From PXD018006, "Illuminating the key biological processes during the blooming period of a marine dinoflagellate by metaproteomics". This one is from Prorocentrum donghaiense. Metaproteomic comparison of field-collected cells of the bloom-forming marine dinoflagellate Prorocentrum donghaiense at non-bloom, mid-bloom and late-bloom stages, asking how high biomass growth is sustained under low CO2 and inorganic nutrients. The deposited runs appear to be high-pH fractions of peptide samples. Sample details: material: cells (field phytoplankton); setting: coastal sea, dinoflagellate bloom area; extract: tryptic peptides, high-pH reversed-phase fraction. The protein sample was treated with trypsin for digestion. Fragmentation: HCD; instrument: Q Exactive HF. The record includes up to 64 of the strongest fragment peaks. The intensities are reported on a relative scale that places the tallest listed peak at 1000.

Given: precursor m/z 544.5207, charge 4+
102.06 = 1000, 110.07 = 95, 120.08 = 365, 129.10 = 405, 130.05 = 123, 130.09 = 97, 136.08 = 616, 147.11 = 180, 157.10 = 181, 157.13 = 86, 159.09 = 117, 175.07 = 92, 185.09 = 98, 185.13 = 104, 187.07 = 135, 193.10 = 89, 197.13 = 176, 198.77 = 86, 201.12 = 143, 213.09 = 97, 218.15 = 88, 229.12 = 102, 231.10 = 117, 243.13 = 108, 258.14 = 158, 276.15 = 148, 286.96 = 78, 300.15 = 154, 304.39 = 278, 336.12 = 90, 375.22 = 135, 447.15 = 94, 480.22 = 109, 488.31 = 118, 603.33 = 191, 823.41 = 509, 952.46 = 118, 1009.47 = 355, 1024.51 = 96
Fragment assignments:
102.06  imm E
110.07  imm H
120.08  imm F
129.10  y1-H2O
130.09  y1-NH3
136.08  imm Y
147.11  y1
157.10  a2
185.09  b2
187.07  int GE
197.13  int PV
201.12  int DL-CO
213.09  int TE-H2O
229.12  int DL
231.10  int TE
258.14  y2-H2O
276.15  y2
300.15  int GEI
336.12  int GYD
375.22  y3
480.22  b5
488.31  y4
603.33  y5
823.41  b8
952.46  y8
1009.47  b10
Hits: {"SPSAHPVFGEITEGYDLVEK": "secure"}
Monoisotopic mass: 2174.0532 Da
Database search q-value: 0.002
From protein: peptidylprolyl isomerase (PCOR1329_LOCUS2838, A0ABN9PI01)
Residues: 169-188
Stretches of unproven order: S1-P2, S3-H5, P6-F8, G9-E10, I11-T12, E13-Y15